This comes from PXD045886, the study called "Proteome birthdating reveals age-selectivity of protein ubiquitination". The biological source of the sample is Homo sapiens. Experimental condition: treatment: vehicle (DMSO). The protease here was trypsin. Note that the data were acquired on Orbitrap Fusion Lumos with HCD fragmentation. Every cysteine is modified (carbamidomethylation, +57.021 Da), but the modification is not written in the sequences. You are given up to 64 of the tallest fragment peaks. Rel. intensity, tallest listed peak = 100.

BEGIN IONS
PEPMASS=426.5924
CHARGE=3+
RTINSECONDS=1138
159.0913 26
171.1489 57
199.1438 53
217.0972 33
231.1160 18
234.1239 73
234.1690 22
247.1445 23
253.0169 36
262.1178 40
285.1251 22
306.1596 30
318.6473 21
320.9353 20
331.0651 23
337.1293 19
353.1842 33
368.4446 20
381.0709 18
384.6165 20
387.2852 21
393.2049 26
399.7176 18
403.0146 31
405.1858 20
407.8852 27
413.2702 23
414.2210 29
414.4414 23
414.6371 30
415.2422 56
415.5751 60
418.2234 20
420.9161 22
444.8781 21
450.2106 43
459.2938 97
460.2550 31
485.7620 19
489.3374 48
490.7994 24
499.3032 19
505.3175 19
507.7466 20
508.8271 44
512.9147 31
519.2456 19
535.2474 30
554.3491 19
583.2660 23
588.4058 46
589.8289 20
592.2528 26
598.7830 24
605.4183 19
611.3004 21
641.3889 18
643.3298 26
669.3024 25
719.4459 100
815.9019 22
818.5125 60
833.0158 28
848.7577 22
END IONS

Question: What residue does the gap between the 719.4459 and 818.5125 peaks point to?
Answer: Gap 99.0666: valine (V), residue mass 99.0684.

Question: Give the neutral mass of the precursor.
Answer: 1276.755 Da. Working: subtract the proton mass 1.00728 from the m/z, then multiply by 3.

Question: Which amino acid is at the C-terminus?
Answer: Lysine, symbol K.

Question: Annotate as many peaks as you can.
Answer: 489.3374: y4, 588.4058: y5, 719.4459: y6, 818.5125: y7, 459.2938: y8++, 508.8271: y9++, 262.1178: b2, 460.2550: b4, 234.1690: y2-H2O, 234.1239: a2, 420.9161: p-NH3+++

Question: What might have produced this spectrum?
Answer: NFVVVMVTK(+8)PK(+8), high

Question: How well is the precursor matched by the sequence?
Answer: Theoretical m/z 426.5922; mass error +0.4 ppm.